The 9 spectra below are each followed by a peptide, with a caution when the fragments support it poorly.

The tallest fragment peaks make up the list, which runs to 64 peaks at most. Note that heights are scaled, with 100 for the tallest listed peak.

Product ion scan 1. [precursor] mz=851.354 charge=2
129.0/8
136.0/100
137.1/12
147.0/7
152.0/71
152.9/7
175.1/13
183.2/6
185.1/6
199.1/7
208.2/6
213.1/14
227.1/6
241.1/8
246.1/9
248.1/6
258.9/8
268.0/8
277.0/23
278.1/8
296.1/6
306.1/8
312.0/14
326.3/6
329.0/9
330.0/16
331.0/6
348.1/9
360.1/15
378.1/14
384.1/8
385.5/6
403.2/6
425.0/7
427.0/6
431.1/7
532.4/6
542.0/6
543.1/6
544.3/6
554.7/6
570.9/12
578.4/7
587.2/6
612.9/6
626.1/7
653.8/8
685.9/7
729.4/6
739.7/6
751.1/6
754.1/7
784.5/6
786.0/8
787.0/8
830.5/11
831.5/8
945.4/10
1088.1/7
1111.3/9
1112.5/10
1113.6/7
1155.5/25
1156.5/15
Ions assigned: y1 175.1; b2-18 258.9; b2 277.0; b3-18 360.1; b3 378.1; b4-18 431.1; y10-98^2 578.4; y11-18^2 653.8; y6-98 729.4; y7-98 830.5; y8-98 945.4; y10-98 1155.5
Candidates, best first:
1. M[Oxidation]ETAPIDTS[Phospho]NIEER: probable, 85%
2. M[Oxidation]ETAPIDT[Phospho]SNIEER: outside chance, 10%

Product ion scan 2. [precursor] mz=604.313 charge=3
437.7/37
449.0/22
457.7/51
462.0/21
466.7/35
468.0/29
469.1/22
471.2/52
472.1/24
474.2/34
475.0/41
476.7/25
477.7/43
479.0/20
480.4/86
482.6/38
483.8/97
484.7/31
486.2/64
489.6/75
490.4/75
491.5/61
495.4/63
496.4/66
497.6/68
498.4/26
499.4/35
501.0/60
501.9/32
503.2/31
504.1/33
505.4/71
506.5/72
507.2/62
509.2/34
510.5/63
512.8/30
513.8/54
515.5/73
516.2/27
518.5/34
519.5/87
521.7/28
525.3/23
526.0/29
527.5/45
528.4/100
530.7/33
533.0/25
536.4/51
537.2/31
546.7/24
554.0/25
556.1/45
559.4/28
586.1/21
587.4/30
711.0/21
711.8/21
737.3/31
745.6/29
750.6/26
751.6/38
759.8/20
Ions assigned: -
Candidates, best first: unidentified

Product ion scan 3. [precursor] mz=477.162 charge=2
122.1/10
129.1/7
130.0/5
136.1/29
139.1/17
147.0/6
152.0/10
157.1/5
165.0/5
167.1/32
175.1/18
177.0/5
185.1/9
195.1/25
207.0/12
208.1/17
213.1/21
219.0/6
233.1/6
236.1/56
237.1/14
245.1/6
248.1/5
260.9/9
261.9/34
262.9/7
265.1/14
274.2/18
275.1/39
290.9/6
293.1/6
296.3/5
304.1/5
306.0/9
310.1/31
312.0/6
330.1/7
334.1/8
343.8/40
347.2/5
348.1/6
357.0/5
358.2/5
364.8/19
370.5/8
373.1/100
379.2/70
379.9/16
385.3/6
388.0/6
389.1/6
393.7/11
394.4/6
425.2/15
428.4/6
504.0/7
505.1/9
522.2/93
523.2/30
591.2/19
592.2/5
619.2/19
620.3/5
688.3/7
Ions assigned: imm. Y 136.1; y1-18 157.1; b2-98 167.1; y1 175.1; y2-17 245.1; y4^2 261.9; b2 265.1; b3-98 334.1; y6^2 393.7; y3 425.2; y4 522.2; y4 iso1 523.2; y5-98 591.2; y5-98 iso1 592.2; y6-98 688.3
Candidates, best first:
1. S[Phospho]PS[Phospho]PYSR: secure, 99%

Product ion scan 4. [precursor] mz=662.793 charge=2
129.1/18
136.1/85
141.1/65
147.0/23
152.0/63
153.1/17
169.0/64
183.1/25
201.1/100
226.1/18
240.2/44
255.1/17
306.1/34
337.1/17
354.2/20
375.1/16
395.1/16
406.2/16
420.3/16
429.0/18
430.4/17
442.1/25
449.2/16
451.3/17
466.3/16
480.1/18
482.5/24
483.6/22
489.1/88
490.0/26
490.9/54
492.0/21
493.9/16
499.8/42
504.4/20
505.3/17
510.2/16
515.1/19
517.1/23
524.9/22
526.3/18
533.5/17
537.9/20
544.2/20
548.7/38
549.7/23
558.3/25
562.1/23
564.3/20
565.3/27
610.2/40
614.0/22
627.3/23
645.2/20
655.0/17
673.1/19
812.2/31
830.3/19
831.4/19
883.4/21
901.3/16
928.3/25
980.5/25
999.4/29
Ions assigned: y1-18 129.1; y1 147.0; a2 201.1; y4-17 375.1; y5 489.1; y5 iso1 490.0; y11-98^2 499.8; y11^2 548.7; y6-98 558.3; b6-18 564.3; prec-98^2 614.0; y7-98 645.2; y9-98 830.3; y10-98 901.3; y9 928.3; y10 999.4
Candidates, best first:
1. EVPAANSS[Phospho]PSSAK: probable, 85%
2. EVPAANS[Phospho]SPSSAK: outside chance, 15%

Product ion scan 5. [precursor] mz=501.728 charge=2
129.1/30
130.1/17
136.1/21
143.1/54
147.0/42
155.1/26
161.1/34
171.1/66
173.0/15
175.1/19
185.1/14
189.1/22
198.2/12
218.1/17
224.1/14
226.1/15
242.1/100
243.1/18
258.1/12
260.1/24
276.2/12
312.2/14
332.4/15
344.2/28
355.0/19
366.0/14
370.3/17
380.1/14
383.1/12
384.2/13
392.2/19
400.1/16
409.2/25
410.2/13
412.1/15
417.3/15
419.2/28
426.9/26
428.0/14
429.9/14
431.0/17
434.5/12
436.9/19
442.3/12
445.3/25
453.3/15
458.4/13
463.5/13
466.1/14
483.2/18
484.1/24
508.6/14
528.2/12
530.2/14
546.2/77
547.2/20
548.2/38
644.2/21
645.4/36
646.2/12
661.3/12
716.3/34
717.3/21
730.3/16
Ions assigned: y1-18 129.1; y1 147.0; a2 161.1; b2-18 171.1; b2 189.1; y2 218.1; b3-18 242.1; b3 260.1; y4-98 344.2; y4 or b5-18 442.3; y5-98 445.3; y6-98 546.2; y6-98 iso1 547.2; y6 644.2; y7-98 645.4; y7-98 iso1 646.2; y8-98 716.3
Candidates, best first:
1. STAVTTGS[Phospho]AK: probable, 90%
2. STAVTT[Phospho]GSAK: outside chance, 5%

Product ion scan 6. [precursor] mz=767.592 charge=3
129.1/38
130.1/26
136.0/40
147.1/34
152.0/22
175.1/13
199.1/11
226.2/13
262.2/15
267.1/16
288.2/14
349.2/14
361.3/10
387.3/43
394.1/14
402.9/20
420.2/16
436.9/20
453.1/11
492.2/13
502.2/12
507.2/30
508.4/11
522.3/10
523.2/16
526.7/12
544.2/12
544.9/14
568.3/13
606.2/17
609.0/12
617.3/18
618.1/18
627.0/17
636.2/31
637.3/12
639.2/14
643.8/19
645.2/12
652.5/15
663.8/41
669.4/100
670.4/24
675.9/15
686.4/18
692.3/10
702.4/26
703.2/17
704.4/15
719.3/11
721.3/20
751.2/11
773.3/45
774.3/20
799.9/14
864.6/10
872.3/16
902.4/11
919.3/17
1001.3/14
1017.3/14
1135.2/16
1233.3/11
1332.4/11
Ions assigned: y1-18 129.1; y1 147.1; y3^2 175.1; y2 262.2; y3 349.2; y7^2 387.3; b4-98 394.1; y4 420.2; y8^2 436.9; b4 492.2; y5 507.2; y5 iso1 508.4; b5-98 523.2; y10^2 544.9; y6 636.2; y6 iso1 637.3; y12-98^2 643.8; y7 773.3; y7 iso1 774.3; y8 872.3; y9 1001.3; y17^2 1017.3
Candidates, best first:
1. [Gln->pyro-Glu]-QRGS[Phospho]ET[Phospho]DT[Phospho]DSEVHESASDK: favoured, 75%
2. [Gln->pyro-Glu]-QRGS[Phospho]ET[Phospho]DTDS[Phospho]EVHESASDK: outside chance, 25%

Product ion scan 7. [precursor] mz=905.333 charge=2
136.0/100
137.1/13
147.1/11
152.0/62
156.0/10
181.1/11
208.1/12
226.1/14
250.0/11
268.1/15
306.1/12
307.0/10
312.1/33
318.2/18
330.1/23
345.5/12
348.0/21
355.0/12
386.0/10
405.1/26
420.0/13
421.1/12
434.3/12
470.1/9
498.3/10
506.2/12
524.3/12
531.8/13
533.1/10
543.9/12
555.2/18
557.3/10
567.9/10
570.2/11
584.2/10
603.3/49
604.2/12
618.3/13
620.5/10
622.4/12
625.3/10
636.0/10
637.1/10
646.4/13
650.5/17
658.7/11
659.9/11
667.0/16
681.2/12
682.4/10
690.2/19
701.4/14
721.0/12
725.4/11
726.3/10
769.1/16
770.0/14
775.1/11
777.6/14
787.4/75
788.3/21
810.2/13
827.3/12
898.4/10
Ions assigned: y1 147.1; a2 268.1; y4 318.2; a3 355.0; y5 405.1; b4 470.1; y6 506.2; y7 603.3; y7 iso1 604.2; y8 690.2; y9 787.4; y9 iso1 788.3; y10-17 898.4
Candidates, best first:
1. S[Phospho]QSSDT[Phospho]EQPSPTSGGGK: outside chance, 30%
2. S[Phospho]QSS[Phospho]DTEQPSPTSGGGK: outside chance, 25%
3. S[Phospho]QS[Phospho]SDTEQPSPTSGGGK: outside chance, 25%
4. SQS[Phospho]SDT[Phospho]EQPSPTSGGGK: outside chance, 5%

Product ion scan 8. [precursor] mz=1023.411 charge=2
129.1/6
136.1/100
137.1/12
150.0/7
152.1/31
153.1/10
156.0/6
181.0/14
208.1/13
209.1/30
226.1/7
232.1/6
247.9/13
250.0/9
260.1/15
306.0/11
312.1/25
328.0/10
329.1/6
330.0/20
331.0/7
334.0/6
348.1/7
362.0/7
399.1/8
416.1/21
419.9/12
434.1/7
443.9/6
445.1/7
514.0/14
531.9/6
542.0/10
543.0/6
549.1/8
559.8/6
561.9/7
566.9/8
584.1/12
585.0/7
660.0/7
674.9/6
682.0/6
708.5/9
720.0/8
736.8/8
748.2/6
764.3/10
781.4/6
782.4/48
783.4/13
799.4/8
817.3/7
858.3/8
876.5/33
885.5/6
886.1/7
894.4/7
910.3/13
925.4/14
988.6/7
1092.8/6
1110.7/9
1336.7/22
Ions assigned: a2 181.0; b2 209.1; a3 348.1; y4-17 399.1; y4 416.1; b4-98 445.1; y6 or b10-98^2 584.1; a5 682.0; y8-18 764.3; y8 782.4; y8 iso1 783.4; y9 or y16-18^2 910.3; y11 1110.7; y13 1336.7
Candidates, best first:
1. HAS[Phospho]S[Phospho]S[Phospho]PESLKPTPAPGSR: probable, 85%
2. HAS[Phospho]S[Phospho]SPES[Phospho]LKPTPAPGSR: outside chance, 5%

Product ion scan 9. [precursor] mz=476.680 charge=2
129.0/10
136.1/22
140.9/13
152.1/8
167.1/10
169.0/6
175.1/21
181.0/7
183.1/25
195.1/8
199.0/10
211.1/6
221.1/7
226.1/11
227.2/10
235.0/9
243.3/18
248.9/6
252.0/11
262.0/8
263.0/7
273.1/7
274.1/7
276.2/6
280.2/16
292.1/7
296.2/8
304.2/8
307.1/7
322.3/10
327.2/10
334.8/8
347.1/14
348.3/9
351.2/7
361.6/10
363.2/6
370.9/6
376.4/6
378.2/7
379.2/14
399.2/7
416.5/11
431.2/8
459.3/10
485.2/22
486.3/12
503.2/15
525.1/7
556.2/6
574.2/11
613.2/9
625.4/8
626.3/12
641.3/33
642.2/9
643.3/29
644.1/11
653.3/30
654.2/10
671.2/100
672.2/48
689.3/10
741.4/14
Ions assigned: y1 175.1; b2-98 183.1; y2 276.2; y3 347.1; y5-98 503.2; y6-98 574.2; y6 672.2
Candidates, best first:
1. IS[Phospho]ASS[Phospho]ATR: uncertain, 60%
2. IS[Phospho]AS[Phospho]SATR: outside chance, 30%
3. ISAS[Phospho]S[Phospho]ATR: outside chance, 10%

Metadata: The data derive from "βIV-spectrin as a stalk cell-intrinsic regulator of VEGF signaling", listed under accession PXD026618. Taxonomy: Mus musculus. MS instrument: Orbitrap Fusion Lumos. The fragment scans are low resolution (about ±0.5 m/z).